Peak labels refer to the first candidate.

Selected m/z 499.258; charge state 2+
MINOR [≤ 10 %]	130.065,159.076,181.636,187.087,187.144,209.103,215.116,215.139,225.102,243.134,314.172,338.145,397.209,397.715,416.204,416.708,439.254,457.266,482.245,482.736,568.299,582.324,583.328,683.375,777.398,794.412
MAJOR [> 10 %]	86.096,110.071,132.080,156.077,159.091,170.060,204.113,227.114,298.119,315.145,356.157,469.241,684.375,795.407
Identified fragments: 156.077 = y1, 227.114 = y2, 356.157 = y3, 469.241 = y4, 582.324 = y5, 683.375 = y6, 315.145 = b2, 209.103 = y2-H2O, 338.145 = y3-H2O, 397.209 = y7-H2O²⁺, 298.119 = b2-NH3, 187.144 = internal TL-CO, 215.139 = internal TL, 243.134 = internal IE, 314.172 = internal IEA, 457.266 = internal TLIE, 86.096 = imm L/I, 110.071 = imm H, 159.091 = imm W
Assignment: WQTLIEAH
Reliability: 0.99
Share of listed intensity explained: 57% | Cleavages seen: 6 of 7 | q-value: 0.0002 | Precursor neutral mass: 996.501 Da | Termini: one end was not made by the enzyme | Order not fixed by the main ion series: W1-Q2

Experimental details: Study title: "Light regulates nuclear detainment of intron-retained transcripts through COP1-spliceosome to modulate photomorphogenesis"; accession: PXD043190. The material is from Arabidopsis thaliana. Proteolytic enzyme: trypsin. Measured on Orbitrap Fusion (HCD).